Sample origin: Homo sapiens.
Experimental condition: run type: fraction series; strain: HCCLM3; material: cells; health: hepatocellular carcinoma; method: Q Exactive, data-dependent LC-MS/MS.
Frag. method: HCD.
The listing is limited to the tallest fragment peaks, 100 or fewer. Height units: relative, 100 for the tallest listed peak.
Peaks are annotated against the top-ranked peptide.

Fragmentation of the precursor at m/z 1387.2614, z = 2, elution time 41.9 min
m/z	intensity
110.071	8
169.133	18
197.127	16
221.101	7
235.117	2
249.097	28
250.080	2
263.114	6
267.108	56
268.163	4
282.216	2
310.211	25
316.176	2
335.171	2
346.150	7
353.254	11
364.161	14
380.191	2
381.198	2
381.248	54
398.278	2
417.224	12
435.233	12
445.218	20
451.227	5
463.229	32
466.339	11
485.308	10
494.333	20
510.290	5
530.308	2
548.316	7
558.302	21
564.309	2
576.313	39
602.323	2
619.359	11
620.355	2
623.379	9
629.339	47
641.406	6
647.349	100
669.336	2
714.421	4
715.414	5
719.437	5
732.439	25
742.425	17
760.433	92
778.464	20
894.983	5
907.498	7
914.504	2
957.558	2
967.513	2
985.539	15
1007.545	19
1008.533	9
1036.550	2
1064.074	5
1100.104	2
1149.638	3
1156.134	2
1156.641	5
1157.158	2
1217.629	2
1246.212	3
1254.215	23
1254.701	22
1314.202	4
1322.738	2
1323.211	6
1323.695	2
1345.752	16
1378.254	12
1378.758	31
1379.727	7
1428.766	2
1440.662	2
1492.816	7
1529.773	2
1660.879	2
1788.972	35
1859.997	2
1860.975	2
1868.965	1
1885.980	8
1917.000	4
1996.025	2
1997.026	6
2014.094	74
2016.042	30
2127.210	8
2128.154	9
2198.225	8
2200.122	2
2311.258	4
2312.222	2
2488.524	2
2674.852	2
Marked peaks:
y4: 485.31
y5 +R: 641.41
y6 +H: 778.46
y7 +E: 907.50
y8 +E: 1036.55
y9 +L: 1149.64
y11 +PV: 1345.75
y12 +F: 1492.82
y15 +PAQ: 1788.97
y15(2+): 894.98
y16 +A: 1860.00
y17 +G: 1917.00
y18 +P: 2014.09
y18(2+): 1007.55
y19(2+) +L: 1064.07
y20 +A: 2198.23
y21 +L: 2311.26
y21(2+): 1156.13
y23(2+) +PV: 1254.22
y24(2+) +H: 1322.74
b2 +EH: 267.11
b3 +P: 364.16
b4 +V: 463.23
b5 +L: 576.31
b6 +A: 647.35
b7 +L: 760.43
b9 +PG: 914.50
b10 +A: 985.54
b14: 1428.77
b19: 1996.03
b24(2+): 1314.20
y18-NH3: 1997.03
b2-H2O: 249.10
b3-H2O: 346.15
b4-H2O: 445.22
b5-H2O: 558.30
b6-H2O: 629.34
b7-H2O: 742.43
a4: 435.23
a5: 548.32
a7: 732.44
prec-H2O(2+): 1378.25
prec-NH3(2+): 1378.76
internal PV-CO: 169.13
internal PV: 197.13
internal HP: 235.12
internal LPG: 268.16
internal PVL: 310.21
internal PVLA: 381.25
internal PVLAL: 494.33
imm. H: 110.07
Candidate: EHPVLALPGAPAQFPVLEEHRPLQK
Assignment confidence: near certain
Close rivals: n/a
PTMs: none
Molecular formula: C128H201N35O34
Calculated mass: 2772.5075 Da
Mass error: +0.3 ppm
Intensity explained: 80%
Bonds covered: 19 of 24
From protein: GDP-fucose protein O-fucosyltransferase 1 (POFUT1, Q9H488)
Taxon: Homo sapiens